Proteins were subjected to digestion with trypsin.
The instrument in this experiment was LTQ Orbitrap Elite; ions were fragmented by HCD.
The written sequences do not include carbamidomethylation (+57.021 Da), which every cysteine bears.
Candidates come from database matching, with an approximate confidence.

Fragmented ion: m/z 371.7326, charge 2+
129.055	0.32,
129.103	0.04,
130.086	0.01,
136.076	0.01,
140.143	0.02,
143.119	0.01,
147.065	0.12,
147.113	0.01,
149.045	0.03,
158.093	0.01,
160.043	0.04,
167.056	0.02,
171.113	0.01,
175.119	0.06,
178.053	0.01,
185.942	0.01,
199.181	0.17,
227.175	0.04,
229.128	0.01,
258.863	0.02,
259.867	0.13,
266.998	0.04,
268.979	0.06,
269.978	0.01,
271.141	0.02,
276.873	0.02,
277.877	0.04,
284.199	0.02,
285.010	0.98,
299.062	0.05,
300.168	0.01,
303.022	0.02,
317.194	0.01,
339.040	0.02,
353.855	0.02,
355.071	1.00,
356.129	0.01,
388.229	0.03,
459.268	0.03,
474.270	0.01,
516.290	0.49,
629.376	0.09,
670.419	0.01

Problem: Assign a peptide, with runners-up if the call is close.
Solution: {"LLGAAAAR": "very strong, 99%"}

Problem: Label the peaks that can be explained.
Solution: 158.093 y1-NH3, 175.119 y1, 199.181 a2, 227.175 b2, 229.128 y2-NH3, 271.141 internal-GAAA, 284.199 b3, 300.168 y3-NH3, 317.194 y3, 388.229 y4, 459.268 y5, 516.290 y6, 629.376 y7